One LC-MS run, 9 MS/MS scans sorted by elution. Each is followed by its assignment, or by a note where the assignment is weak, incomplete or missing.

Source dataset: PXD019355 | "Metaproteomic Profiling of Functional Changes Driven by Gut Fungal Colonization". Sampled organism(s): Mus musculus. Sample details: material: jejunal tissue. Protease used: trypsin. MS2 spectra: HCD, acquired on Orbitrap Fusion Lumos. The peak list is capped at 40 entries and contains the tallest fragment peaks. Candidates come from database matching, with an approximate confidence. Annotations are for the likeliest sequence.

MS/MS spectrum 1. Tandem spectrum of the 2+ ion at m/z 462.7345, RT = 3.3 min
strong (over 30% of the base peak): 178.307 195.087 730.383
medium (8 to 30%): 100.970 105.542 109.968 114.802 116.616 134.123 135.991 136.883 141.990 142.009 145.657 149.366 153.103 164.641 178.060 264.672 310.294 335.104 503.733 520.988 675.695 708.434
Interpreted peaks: none made
Assignment: not identified

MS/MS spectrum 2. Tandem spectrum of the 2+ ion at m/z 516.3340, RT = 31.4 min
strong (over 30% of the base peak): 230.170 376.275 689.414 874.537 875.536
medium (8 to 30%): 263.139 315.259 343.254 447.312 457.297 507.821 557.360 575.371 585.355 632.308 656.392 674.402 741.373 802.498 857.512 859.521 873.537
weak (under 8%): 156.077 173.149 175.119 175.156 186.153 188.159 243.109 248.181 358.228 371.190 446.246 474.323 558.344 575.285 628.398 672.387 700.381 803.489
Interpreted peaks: none made
Assignment: no peptide assigned

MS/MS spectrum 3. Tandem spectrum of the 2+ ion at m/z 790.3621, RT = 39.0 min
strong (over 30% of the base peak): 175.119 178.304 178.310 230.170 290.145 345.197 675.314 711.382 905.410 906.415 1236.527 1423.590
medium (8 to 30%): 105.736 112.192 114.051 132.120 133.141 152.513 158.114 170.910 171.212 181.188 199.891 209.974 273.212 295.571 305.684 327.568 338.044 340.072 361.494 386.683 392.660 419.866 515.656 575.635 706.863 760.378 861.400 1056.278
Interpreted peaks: none made
Assignment: no peptide assigned

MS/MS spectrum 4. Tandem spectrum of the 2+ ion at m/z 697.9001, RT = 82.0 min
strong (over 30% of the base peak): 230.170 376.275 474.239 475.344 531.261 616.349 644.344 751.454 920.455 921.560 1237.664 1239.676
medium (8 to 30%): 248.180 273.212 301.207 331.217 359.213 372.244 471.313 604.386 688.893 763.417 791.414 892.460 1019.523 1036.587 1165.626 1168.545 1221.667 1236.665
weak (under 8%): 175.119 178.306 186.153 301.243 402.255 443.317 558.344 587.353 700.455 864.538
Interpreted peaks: 230.170 (cleaved tag) | 474.239 (b2) | 921.560 (y8) | 531.261 (b3) | 644.344 (b4) | 616.349 (a4) | 751.454 (y6) | 359.213 (b1) | 331.217 (a1) | 1036.587 (y9) | 688.893 (precursor-18^2) | 175.119 (y1) | 864.538 (y7)
Assignment: [TMT6plex]-EDGILVLNHR
Posterior probability: 75%

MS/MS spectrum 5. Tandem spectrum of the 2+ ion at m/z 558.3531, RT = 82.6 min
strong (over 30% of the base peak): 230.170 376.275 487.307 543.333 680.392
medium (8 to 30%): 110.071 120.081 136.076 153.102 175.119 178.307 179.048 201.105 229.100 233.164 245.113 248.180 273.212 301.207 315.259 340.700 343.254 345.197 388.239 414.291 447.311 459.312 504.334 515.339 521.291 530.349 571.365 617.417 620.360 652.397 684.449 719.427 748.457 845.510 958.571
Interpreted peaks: 230.170 (cleaved tag) | 343.254 (b1) | 571.365 (b3) | 175.119 (y1) | 684.449 (b4) | 315.259 (a1)
Assignment: [TMT6plex]-LVEIIGSR
Posterior probability: 65%
Another precursor seems to contribute: [TMT6plex]-ALEHFPMLQK[TMT6plex], 3+, precursor 557.99. Ions: 376.275 (y1) | 414.291 (b2) | 504.334 (y2) | 543.333 (b3) | 617.417 (y3) | 680.392 (b4) | 748.457 (y4) | 845.510 (y5)

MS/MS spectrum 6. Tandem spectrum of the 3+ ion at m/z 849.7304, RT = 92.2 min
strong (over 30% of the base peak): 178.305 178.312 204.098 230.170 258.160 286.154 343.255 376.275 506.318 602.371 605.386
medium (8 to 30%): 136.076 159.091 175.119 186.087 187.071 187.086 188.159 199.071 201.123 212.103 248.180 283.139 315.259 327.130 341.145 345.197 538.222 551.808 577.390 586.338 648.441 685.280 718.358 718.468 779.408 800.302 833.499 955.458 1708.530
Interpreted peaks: none made
Assignment: no peptide assigned

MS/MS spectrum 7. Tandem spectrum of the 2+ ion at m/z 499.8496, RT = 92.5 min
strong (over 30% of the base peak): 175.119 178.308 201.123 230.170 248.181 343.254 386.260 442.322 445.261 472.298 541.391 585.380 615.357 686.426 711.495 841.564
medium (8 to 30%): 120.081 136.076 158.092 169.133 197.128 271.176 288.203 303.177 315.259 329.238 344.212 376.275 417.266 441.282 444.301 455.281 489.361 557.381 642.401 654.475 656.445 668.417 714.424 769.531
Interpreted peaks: none made
Assignment: no peptide assigned

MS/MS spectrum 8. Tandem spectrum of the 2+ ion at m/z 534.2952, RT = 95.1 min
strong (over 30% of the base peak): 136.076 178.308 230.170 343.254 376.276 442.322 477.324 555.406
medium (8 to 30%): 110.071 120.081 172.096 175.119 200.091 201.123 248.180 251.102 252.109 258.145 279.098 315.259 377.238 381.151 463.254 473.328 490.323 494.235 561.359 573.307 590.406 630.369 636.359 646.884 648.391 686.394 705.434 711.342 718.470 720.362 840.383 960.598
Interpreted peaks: none made
Assignment: none found

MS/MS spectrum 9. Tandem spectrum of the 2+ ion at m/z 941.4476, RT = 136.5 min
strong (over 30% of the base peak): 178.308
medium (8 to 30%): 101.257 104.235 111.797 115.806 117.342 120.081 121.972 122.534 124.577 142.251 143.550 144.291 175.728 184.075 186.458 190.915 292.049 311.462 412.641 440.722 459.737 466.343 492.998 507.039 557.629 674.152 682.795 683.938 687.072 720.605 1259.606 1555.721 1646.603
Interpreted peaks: none made
Assignment: no peptide assigned